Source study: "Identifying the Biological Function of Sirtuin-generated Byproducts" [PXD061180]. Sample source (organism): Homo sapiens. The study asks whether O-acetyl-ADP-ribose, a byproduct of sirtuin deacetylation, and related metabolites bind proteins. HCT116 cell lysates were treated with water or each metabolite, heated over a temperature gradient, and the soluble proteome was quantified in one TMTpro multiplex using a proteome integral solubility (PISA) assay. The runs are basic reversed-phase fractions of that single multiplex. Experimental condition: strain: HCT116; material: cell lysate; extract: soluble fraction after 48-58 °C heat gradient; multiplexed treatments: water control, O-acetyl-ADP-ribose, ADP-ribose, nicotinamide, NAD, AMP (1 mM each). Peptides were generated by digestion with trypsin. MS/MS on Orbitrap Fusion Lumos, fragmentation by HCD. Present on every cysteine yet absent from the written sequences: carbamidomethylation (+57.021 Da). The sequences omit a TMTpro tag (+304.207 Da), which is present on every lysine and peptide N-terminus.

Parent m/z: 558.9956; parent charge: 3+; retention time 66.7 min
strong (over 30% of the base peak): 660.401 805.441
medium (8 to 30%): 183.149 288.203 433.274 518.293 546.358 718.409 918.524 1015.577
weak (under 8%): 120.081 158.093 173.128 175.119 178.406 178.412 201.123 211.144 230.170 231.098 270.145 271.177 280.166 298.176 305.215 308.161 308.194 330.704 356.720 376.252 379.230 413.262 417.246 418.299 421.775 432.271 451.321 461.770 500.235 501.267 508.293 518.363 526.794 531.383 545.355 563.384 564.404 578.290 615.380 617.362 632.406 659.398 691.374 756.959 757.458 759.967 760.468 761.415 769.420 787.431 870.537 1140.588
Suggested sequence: AGLNPISTVTELR
Posterior probability: 99%
Mods: only the fixed ones
Elemental formula: C67[13C]7H128N18[15N]2O23
Monoisotopic mass: 1673.9637 Da
Error: +0.8 ppm
Backbone bonds with an ion: 12 of 12
From protein: T-complex protein 1 subunit delta (CCT4, P50991)
Location: 469-481
Protein's organism: Homo sapiens
Peptide ends: one end was not made by the enzyme
Residues the ladder does not order: none
Fragment annotation: 660.40: b4, 805.44: y7, 546.36: b3, 433.27: b2, 183.15: internal PI-CO, 518.29: y4, 718.41: y6, 288.20: y2, 1015.58: y9, 918.52: y8, 617.36: y5, 175.12: y1, 632.41: a4, 518.36: a3, 376.25: b1, 787.43: y7-H2O, 757.46: b5, 271.18: y2-NH3, 280.17: internal PIS-H2O, 211.14: internal PI, 298.18: internal PIS, 501.27: y4-NH3, 417.25: y3, 231.10: internal TE, 201.12: internal IS, 305.22: whole tag, 158.09: y1-NH3, 508.29: y9++, 173.13: internal IS-CO, 870.54: b6